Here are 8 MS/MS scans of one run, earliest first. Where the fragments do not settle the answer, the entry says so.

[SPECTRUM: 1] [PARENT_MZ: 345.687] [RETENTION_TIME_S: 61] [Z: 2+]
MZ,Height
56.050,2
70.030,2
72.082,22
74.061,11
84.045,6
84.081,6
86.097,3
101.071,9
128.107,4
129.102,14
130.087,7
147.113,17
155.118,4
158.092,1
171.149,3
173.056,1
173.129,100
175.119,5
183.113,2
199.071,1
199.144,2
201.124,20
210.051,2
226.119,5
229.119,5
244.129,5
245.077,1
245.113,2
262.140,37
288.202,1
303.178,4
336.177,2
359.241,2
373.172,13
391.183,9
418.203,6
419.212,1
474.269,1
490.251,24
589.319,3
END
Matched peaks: no assignments
Candidates: no peptide assigned

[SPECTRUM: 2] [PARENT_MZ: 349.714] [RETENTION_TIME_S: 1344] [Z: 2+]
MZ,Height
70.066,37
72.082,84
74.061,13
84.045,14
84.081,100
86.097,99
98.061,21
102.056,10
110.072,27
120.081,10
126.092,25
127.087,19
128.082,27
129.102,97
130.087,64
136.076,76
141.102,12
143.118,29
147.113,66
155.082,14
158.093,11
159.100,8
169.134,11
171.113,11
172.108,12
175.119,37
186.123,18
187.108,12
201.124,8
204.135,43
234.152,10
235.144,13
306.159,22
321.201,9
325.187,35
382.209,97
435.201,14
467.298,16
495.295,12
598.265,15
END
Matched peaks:
- y1+ +K, 147.113
- y2+ +G, 204.135
- b4+, 325.187
- b5+ +G, 382.209
- b6+ +L, 495.295
- y1-H2O+, 129.102
- y1-NH3+, 130.087
- y2-H2O+, 186.123
- y2-NH3+, 187.108
- a2+, 141.102
- a6+, 467.298
- internal-GL-CO, 143.118
- internal-GL, 171.113
- imm P, 70.066
- imm V, 72.082
- imm K-NH3, 84.081
- imm L/I, 86.097
Candidates:
1) APVGGLGK, tentative
2) PGLNGLK, doubtful

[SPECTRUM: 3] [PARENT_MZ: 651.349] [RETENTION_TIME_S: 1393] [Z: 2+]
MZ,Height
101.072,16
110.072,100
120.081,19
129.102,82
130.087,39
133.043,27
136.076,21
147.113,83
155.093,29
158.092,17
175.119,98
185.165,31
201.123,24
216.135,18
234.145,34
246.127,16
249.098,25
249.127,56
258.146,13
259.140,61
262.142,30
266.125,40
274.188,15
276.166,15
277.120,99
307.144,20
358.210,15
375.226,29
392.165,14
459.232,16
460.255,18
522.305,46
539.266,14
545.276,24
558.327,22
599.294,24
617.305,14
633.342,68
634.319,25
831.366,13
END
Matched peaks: no assignments
Candidates: no confident match

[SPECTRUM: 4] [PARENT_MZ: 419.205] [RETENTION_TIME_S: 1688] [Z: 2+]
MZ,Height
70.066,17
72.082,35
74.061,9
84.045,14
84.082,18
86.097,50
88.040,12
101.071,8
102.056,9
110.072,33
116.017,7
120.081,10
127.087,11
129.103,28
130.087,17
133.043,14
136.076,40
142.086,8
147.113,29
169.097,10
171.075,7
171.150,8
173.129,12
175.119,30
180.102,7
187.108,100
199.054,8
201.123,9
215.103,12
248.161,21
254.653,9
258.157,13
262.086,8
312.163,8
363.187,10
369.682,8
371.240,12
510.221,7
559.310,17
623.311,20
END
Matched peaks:
- y1+ +K, 147.113
- y2+ +T, 248.161
- y3+ +D, 363.187
- y4+ +M[Oxidation], 510.221
- y5+ +L, 623.311
- b2+ +DV, 215.103
- y1-H2O+, 129.103
- y1-NH3+, 130.087
- y5-CH4SO+, 559.310
- a1+, 88.040
- a2+, 187.108
- imm V, 72.082
- imm T, 74.061
- imm K-NH3, 84.082
- imm L/I, 86.097
Candidates:
1) DVLM[Oxidation]DTK, fairly confident
Monoisotopic mass: 836.3950 Da
Explained intensity: 55%
Backbone bonds with an ion: 5 of 6
Species: Caenorhabditis elegans

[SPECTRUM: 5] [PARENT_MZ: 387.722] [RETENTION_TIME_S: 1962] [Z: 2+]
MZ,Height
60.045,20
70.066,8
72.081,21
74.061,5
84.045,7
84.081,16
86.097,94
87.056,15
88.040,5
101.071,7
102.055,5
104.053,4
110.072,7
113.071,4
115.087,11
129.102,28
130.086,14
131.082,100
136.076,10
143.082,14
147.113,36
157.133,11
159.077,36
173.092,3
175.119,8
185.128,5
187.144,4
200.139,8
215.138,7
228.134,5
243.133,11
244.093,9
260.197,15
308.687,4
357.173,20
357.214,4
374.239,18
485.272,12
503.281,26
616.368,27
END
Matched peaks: no assignments
Candidates: no reliable match

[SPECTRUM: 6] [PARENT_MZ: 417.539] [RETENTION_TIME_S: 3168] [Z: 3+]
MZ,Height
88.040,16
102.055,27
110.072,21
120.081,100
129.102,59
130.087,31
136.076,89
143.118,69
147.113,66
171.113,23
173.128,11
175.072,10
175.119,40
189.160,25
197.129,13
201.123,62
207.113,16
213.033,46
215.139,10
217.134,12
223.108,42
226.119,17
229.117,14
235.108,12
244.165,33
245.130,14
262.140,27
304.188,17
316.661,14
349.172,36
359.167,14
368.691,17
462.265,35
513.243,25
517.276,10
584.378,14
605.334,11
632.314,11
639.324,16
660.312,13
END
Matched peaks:
- y1+ +K, 147.113
- y2+ +D, 262.140
- y3+ +S, 349.172
- b3+ +DSR, 359.167
- b5+ +PG, 513.243
- b6+ +F, 660.312
- y1-H2O+, 129.102
- y1-NH3+, 130.087
- a1+, 88.040
- a2+, 175.072
- a6+, 632.314
- imm E, 102.055
- imm F, 120.081
Candidates:
1) DSRPGFELSDK, confident
Monoisotopic mass: 1249.5939 Da
Explained intensity: 38%
Backbone bonds with an ion: 6 of 10

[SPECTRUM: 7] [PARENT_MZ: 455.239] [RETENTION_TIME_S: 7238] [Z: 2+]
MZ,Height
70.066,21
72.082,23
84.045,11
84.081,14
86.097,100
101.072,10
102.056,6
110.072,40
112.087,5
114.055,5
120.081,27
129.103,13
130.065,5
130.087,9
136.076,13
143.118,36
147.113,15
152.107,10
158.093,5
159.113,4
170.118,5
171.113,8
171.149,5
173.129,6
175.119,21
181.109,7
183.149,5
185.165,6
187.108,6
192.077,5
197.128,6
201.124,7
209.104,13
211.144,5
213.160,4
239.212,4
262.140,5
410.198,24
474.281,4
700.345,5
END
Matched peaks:
- y1+ +K, 147.113
- y2+ +D, 262.140
- y1-H2O+, 129.103
- y1-NH3+, 130.087
- a1+, 101.072
- imm Q-NH3, 84.045
- imm K-NH3, 84.081
- imm L/I, 86.097
- imm F, 120.081
Candidates:
1) QLGTTFDK, doubtful

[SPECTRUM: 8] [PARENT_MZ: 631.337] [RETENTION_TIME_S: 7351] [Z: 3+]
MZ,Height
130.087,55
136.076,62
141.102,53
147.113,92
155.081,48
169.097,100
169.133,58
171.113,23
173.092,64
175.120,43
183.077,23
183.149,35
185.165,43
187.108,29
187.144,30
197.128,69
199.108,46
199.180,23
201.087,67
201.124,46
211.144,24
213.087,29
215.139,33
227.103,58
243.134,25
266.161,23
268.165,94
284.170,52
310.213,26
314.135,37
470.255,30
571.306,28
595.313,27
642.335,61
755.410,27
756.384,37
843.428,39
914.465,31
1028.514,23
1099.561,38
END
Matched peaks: no assignments
Candidates: unknown

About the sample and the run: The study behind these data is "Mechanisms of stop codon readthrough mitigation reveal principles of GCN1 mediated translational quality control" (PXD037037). Organisms in this study: Caenorhabditis elegans and Homo sapiens. Enzymatic digestion was performed using trypsin. Instrument: Q Exactive HF (fragmentation by HCD).